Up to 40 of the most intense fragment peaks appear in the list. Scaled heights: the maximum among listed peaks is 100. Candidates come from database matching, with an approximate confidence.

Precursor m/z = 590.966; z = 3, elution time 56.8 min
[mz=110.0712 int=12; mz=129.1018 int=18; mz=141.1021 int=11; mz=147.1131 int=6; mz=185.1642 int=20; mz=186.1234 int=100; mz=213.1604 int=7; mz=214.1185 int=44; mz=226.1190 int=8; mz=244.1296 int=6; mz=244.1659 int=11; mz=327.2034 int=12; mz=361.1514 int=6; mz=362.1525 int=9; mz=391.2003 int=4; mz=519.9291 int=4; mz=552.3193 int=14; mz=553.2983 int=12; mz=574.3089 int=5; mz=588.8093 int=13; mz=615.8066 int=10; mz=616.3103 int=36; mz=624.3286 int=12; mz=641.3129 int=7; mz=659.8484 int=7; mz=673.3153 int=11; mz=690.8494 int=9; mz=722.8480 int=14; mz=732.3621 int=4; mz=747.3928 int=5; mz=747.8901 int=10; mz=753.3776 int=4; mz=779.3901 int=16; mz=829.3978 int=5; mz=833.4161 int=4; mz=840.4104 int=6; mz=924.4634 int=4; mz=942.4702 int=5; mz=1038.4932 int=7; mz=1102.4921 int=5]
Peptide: (cam)-GVIVDKDFSHPQM(ox)PK, 65%
Annotated peaks: 147.1131 y1 | 244.1659 y2 | 391.2003 y3 | 616.3103 y5 | 753.3776 y6 | 840.4104 y7 | 1102.4921 y9 | 615.8066 y10 2+ | 673.3153 y11 2+ | 722.8480 y12 2+ | 779.3901 y13 2+ | 519.9291 y13 3+ | 214.1185 b2 | 327.2034 b3 | 690.8494 b12 2+ | 129.1018 y1-H2O | 641.3129 y11-CH4SO 2+ | 747.3928 y13-CH4SO 2+ | 186.1234 a2 | 185.1642 int VI-CO | 213.1604 int VI | 226.1190 int PQ | 244.1296 int DK | 110.0712 Imm-H

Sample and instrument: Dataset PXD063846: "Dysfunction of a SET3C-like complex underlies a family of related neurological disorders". The sample material stems from Mus musculus. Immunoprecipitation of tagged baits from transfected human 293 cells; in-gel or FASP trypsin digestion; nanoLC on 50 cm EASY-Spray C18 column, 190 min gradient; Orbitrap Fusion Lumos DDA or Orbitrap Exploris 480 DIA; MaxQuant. The digestion used trypsin. The fragmentation method was HCD.